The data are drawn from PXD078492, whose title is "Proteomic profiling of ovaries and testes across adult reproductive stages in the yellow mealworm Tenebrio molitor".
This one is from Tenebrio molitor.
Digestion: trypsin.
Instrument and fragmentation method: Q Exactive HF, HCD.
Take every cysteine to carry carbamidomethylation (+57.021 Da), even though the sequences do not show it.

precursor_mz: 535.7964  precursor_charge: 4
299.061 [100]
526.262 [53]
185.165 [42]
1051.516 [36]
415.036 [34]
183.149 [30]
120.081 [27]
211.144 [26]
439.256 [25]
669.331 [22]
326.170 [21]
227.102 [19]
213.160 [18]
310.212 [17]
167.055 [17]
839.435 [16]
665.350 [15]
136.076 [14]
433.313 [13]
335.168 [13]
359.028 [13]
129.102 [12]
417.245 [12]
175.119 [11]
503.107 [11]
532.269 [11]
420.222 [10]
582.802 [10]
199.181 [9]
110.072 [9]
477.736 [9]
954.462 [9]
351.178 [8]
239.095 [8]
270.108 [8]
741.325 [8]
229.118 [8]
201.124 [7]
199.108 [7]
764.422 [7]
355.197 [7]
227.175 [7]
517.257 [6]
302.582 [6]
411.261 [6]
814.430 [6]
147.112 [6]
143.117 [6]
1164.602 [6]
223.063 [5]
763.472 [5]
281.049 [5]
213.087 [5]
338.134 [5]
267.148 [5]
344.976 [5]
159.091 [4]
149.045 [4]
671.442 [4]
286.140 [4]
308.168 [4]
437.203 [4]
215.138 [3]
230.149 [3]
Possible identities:
1. IVPIVEPEVLPDGIHDLER - 0.99
Modifications: none
Chemical formula: C97H158N24O30
Precursor error: -0.5 ppm
Bonds covered: 10 of 18
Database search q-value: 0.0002
Protein match: Fructose-bisphosphate aldolase (GEV33_013695, A0A8J6LDK0)
Protein positions: 506-524
Interpreted peaks: 110.072 [Imm-H]; 175.119 [y1+]; 185.165 [a2+]; 213.160 [b2+]; 270.108 [internal PDG]; 286.140 [internal DGI]; 310.212 [b3+]; 326.170 [internal VEP]; 335.168 [y5++]; 351.178 [y9+++]; 417.245 [y3+]; 420.222 [y7++]; 439.256 [internal PIVE]; 477.736 [y8++]; 517.257 [y9-H2O++]; 526.262 [y9++]; 532.269 [y4+]; 582.802 [y10++]; 665.350 [internal PIVEPE]; 669.331 [y5+]; 839.435 [y7+]; 954.462 [y8+]; 1051.516 [y9+]; 1164.602 [y10+]